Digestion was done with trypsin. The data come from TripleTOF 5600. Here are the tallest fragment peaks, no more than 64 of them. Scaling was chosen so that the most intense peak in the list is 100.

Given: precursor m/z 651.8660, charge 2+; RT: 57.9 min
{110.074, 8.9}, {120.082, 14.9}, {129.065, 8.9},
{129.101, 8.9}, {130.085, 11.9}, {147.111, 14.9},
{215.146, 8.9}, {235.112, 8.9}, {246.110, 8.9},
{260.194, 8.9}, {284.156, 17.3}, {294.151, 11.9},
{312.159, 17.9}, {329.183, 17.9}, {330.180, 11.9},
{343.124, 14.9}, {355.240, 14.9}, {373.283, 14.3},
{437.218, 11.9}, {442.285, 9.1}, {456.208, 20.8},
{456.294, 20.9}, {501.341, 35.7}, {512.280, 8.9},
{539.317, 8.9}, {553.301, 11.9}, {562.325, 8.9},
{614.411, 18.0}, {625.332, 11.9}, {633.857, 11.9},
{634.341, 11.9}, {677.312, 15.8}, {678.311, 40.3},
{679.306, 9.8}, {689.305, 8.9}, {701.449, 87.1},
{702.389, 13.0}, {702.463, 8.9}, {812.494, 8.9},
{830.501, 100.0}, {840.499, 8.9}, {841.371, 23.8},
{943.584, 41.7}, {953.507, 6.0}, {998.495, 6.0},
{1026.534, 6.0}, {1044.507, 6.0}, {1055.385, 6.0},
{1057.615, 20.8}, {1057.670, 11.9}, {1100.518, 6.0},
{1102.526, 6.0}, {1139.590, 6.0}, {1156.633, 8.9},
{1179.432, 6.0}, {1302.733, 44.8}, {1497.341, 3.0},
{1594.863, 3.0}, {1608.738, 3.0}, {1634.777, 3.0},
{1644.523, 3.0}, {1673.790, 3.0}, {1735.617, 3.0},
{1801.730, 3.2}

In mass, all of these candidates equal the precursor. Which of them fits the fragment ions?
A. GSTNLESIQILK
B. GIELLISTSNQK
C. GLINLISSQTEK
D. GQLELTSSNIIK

Option A, GSTNLESIQILK. Ion types: b and y; matched: 12 for A, 2 for B, 2 for C and 4 for D.

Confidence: near certain
Peak assignments:
- 129.101: y1-H2O
- 130.085: y1-NH3
- 147.111: y1
- 246.110: b3
- 260.194: y2
- 329.183: int TNL
- 343.124: b4-NH3
- 373.283: y3
- 456.208: b5-NH3
- 501.341: y4
- 614.411: y5
- 689.305: b7
- 701.449: y6
- 812.494: y7-H2O
- 830.501: y7
- 943.584: y8
- 1057.615: y9
- 1139.590: b11-NH3
- 1156.633: b11